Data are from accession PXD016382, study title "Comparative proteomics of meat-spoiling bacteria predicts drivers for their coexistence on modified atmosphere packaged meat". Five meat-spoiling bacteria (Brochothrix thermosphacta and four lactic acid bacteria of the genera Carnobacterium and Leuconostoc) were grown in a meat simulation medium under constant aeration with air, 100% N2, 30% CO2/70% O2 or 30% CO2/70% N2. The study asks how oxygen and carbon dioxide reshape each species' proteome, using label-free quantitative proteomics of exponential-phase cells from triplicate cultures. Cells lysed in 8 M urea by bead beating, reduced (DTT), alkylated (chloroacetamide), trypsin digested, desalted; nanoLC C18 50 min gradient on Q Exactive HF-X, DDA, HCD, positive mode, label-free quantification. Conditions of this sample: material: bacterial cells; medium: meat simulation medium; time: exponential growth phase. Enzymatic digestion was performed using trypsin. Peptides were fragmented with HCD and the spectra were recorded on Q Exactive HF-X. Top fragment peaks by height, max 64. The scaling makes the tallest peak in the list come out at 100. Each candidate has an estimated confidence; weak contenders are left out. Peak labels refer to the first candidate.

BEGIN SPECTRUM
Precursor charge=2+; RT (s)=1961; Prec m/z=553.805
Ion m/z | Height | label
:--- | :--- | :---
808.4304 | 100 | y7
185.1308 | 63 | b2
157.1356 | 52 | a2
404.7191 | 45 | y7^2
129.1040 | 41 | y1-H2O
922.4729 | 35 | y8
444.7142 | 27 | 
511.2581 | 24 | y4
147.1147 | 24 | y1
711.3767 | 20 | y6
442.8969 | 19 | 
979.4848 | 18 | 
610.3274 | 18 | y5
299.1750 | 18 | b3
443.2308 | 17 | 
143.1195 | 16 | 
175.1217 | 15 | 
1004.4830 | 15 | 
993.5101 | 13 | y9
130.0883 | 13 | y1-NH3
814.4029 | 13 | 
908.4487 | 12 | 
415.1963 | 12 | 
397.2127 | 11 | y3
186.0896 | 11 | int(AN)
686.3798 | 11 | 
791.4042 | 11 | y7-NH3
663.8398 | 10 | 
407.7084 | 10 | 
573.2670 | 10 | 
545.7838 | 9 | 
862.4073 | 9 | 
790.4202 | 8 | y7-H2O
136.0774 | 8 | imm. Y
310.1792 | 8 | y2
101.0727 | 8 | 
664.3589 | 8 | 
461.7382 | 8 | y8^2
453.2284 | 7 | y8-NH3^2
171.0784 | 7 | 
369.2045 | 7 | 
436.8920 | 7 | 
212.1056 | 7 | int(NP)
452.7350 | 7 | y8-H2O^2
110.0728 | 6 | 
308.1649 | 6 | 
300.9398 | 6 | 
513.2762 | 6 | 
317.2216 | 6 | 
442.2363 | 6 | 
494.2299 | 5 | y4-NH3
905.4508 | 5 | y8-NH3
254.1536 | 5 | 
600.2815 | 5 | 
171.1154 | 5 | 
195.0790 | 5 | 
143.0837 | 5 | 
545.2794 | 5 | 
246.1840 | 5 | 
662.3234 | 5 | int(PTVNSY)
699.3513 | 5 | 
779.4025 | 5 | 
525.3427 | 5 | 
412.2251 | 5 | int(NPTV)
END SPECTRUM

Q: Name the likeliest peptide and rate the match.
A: LANPTVNSYK, probability 99%

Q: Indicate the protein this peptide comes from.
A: Glutamine synthetase (glnA, A0AB35FXQ4, Leuconostoc gelidum), residues 292 to 301 (shared; other genes: 1).